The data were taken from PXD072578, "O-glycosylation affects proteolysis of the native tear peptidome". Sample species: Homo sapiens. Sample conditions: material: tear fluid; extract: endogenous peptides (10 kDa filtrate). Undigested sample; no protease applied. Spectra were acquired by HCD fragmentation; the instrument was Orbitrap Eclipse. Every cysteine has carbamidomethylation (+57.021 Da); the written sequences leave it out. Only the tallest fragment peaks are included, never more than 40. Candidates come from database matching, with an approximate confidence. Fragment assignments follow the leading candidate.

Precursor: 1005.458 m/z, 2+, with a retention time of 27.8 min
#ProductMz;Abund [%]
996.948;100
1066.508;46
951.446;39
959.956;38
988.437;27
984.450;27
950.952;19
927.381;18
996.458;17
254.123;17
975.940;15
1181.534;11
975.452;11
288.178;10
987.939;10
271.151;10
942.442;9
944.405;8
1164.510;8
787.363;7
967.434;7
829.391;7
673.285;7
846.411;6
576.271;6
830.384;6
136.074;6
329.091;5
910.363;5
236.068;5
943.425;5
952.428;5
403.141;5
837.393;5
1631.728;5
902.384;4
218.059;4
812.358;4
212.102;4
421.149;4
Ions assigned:
* 236.068 = y2+ +CG
* 421.149 = y4+ +QG
* 967.434 = y8+
* 1066.508 = y9+ +V
* 1181.534 = y10+ +D
* 271.151 = b2+ +NR
* 673.285 = b5+ +CQN
* 829.391 = b6+ +R
* 944.405 = b7+ +D
* 218.059 = y2-H2O+
* 403.141 = y4-H2O+
* 1164.510 = y10-NH3+
* 254.123 = b2-NH3+
* 812.358 = b6-NH3+
* 927.381 = b7-NH3+
* 996.458 = p-H2O++
* 996.948 = p-NH3++
* 136.074 = imm(Y)
Best candidate: NRCQNRDVRQYVQGCG [90%]
Modifications: only the fixed ones; Formula: C78H128N32O27S2; Intensity explained: 51%; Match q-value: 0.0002; Protein's organism: Homo sapiens